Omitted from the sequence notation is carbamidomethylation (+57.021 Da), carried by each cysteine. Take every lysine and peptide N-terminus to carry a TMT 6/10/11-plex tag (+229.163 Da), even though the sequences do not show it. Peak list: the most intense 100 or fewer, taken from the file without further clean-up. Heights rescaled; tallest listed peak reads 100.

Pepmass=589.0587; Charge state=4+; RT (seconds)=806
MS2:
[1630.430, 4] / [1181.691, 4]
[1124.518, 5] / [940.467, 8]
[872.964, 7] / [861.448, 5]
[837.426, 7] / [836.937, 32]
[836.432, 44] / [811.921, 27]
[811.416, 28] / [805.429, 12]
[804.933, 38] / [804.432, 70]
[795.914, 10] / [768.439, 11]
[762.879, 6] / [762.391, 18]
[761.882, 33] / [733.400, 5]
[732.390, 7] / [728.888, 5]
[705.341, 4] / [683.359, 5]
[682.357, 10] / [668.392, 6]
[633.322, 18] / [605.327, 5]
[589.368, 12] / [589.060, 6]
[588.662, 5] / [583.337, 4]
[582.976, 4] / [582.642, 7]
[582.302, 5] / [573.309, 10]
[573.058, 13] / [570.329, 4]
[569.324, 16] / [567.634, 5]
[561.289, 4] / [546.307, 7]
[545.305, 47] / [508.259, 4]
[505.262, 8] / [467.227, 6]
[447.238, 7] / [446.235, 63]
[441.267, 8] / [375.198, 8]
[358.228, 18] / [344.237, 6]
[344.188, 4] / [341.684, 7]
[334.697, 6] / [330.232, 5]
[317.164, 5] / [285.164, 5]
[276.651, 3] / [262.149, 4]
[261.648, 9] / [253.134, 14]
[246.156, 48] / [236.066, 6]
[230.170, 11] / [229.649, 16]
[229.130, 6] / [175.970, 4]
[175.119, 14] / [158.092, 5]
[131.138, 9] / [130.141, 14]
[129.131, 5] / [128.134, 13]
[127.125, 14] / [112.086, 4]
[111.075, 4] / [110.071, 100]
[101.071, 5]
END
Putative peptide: QM[Oxidation]QVVLERPETDHVAEAR (confidence 99%)
Modifications: oxidation on M2 | Precursor error: -0.1 ppm | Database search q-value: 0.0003 | Protein match: Fibrinogen alpha chain (FGA, P14448) | Protein's organism: Gallus gallus
Matched peaks: 110.071 -> imm H, 446.235 -> y4, 246.156 -> y2, 545.305 -> y5, 836.432 -> b12++, 761.882 -> y13++, 836.937 -> b12++ M+1, 811.416 -> y14++, 811.921 -> y14++ M+1, 358.228 -> b1, 633.322 -> b3, 569.324 -> b3-CH4SO, 175.119 -> y1, 127.125 -> tag reporter, 130.141 -> tag reporter, 573.058 -> parent-CH4SO++++, 128.134 -> tag reporter, 230.170 -> intact tag, 573.309 -> parent-CH4SO++++ M+1, 682.357 -> y6, 131.138 -> tag reporter, 441.267 -> b2-CH4SO, 505.262 -> b2, 375.198 -> y3, 732.390 -> b4, 341.684 -> y6++, 546.307 -> y5 M+1, 447.238 -> y4 M+1, 229.130 -> y2-NH3, 589.060 -> parent++++, 668.392 -> b4-CH4SO, 101.071 -> imm Q, 158.092 -> y1-NH3, 129.131 -> tag reporter, 733.400 -> b4 M+1, 683.359 -> y6 M+1, 330.232 -> a1, 605.327 -> a3, 705.341 -> y12++, 111.075 -> imm H M+1, 112.086 -> imm R-NH3, 508.259 -> y13+++, 570.329 -> b3-CH4SO M+1

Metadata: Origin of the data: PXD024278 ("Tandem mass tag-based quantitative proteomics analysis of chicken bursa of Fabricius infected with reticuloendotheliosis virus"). Species of origin: Gallus gallus. Recorded for this sample: strain: specific-pathogen-free chicken; material: bursa of Fabricius; fraction: 5. Protease used: trypsin. Acquired on Q Exactive Plus with HCD.